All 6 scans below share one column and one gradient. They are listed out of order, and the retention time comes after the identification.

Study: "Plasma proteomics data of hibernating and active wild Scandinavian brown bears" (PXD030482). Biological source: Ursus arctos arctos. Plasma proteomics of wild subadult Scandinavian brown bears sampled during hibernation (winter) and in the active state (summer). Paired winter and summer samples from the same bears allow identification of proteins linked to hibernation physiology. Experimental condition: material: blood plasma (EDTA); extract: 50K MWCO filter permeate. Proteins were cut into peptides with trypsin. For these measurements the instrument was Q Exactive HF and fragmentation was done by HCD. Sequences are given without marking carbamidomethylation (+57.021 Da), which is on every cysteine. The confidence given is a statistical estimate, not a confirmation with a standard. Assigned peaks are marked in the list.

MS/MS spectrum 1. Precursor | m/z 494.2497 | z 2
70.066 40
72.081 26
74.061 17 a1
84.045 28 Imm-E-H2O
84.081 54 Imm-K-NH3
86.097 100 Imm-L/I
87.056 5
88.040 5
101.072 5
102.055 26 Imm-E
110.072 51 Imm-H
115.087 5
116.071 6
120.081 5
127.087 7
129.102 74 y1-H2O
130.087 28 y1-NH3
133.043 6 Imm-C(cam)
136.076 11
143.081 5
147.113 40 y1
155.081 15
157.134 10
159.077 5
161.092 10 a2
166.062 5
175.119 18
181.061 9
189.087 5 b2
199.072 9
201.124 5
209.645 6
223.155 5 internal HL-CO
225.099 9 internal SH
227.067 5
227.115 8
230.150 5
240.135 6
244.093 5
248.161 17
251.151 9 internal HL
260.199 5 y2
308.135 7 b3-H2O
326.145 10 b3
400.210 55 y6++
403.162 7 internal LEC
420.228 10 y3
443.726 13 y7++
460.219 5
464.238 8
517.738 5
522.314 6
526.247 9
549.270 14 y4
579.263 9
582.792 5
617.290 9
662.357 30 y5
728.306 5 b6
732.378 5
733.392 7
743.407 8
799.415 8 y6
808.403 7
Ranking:
1. TSHLECIK | 0.99
Elution time: 18.2 minutes

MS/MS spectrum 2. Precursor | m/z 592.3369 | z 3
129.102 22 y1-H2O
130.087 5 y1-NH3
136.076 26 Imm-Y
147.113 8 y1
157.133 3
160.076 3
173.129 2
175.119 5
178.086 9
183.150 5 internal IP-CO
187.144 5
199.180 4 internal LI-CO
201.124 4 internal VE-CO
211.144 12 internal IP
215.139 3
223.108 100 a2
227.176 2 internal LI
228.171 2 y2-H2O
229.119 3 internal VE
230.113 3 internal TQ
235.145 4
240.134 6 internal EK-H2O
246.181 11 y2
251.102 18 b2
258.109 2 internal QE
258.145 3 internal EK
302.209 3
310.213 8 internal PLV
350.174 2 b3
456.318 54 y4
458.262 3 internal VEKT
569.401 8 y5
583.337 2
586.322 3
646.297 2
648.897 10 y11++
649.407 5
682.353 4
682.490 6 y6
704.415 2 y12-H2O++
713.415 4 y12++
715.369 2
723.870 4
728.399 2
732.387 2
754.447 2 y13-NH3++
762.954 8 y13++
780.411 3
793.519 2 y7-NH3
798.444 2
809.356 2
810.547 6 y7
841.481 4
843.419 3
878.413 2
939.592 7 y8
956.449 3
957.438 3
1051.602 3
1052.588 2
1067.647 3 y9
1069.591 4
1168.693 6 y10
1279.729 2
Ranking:
1. SYVEKTQEQLIPLVK | 0.99
Elution time: 28.0 minutes

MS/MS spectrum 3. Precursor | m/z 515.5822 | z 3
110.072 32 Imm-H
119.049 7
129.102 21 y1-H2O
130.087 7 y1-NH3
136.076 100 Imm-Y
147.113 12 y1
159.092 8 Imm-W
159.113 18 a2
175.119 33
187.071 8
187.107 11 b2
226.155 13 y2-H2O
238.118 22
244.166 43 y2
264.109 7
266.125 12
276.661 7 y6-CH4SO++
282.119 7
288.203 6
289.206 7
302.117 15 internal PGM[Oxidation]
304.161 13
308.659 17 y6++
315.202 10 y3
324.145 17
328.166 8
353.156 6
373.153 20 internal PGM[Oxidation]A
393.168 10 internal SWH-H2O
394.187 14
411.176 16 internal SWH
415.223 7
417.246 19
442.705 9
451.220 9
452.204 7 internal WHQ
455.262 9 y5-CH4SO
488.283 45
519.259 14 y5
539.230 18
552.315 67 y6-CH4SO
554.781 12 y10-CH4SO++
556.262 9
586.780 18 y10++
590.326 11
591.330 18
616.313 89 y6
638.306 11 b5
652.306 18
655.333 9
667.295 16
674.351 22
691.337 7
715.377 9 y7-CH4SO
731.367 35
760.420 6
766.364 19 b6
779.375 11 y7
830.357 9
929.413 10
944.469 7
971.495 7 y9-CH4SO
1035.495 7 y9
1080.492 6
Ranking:
1. VSWHQQYPGM[Oxidation]APK | 0.99
Likely co-fragmented peptide: IGSHAGEYGGEALER [z=3] - 175.119 [y1], 304.161 [y2], 417.246 [y3], 488.283 [y4], 652.306 [b7], 674.351 [y6], 731.367 [y7], 929.413 [b10], 1080.492 [y10]
Elution time: 20.4 minutes

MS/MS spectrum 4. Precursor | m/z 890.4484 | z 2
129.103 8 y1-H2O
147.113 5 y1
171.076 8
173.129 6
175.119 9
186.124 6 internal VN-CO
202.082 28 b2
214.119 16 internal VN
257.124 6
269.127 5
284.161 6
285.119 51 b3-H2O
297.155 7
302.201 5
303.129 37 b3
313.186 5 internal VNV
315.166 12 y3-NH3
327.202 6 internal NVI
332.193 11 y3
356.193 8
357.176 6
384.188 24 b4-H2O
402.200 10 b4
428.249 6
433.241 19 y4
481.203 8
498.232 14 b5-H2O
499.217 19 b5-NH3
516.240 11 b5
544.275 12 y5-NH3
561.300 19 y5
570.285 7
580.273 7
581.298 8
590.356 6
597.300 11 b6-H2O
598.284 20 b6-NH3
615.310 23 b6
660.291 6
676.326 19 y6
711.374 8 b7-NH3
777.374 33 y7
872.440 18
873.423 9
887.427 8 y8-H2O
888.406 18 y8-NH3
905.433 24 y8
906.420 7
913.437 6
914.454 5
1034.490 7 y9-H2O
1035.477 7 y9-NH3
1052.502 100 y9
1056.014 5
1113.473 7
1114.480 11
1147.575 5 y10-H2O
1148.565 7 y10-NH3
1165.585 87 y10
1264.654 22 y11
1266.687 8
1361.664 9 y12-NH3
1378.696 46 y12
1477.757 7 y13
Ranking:
1. SNTVNVIFQTDQTGQK | 0.99
Elution time: 28.1 minutes

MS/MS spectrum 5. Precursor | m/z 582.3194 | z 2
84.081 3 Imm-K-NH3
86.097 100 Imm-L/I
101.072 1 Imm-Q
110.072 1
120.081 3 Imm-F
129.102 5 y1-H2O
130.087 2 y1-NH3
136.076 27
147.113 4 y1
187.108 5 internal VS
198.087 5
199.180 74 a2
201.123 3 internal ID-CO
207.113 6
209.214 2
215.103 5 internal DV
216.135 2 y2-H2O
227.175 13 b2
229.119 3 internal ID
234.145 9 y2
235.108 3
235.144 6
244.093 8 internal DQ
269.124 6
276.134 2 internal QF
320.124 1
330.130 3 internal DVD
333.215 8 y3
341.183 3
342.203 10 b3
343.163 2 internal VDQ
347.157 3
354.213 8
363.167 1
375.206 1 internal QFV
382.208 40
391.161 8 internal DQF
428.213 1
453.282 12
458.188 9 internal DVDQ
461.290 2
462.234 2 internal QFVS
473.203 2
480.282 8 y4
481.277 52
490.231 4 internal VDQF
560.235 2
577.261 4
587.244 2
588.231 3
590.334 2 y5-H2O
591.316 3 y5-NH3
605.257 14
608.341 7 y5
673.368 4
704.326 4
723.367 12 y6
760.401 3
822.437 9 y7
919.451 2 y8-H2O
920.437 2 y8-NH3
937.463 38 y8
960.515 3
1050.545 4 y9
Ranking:
1. LIDVDQFVSK | 0.99
Elution time: 32.1 minutes

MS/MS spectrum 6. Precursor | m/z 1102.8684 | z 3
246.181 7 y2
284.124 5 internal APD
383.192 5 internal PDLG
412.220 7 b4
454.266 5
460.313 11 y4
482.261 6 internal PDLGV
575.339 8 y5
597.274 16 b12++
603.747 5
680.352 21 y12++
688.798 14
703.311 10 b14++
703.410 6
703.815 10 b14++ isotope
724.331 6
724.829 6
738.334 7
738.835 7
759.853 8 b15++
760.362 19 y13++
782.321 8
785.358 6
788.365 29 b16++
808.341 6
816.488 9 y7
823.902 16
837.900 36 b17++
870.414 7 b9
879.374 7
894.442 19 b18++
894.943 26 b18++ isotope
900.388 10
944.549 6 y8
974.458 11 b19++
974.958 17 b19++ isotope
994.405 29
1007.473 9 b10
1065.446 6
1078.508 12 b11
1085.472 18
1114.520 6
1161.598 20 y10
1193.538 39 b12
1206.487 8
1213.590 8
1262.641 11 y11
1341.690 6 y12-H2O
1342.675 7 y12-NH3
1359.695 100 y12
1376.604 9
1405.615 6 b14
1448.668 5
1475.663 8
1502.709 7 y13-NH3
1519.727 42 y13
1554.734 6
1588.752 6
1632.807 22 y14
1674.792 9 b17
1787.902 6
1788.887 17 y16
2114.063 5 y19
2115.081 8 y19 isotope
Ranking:
1. KAPDAGGCLHADPDLGVLCPTGCQLQDTLVK | 0.99
Elution time: 31.7 minutes